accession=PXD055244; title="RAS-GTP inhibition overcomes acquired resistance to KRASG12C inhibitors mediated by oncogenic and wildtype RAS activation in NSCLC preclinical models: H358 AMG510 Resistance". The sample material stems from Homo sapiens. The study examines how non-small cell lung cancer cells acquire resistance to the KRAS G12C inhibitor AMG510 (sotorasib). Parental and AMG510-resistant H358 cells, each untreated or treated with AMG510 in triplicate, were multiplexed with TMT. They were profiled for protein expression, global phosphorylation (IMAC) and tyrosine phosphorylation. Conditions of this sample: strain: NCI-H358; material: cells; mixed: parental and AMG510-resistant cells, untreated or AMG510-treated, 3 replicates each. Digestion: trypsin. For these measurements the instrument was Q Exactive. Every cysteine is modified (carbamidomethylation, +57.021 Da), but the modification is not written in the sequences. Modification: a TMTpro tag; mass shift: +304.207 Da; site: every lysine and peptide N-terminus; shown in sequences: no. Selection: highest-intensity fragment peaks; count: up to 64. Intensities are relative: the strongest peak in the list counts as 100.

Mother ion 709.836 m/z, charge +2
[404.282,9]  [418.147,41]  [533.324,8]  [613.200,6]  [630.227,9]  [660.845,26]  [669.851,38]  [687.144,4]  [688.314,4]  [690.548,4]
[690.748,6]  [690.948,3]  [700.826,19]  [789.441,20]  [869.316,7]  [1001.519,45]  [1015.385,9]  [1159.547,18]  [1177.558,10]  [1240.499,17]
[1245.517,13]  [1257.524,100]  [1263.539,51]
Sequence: VEQQPDY(ph)R
ID confidence: very high
PTMs: phosphorylation on Y7; Backbone bonds with an ion: 4 of 7; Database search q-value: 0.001; Source protein: Afadin (AFDN, P55196); Residues: 578-585; Taxon: Homo sapiens; Order taken from the database: P5-D6, Y7-R8
Identified fragments:
y2 418.147
y4 630.227
y7 1015.385
b1 404.282
b2 533.324
b4 789.441
b6 1001.519
y4-NH3 613.200
y6-NH3 869.316
precursor-H3PO4++ 660.845
precursor-H2O++ 700.826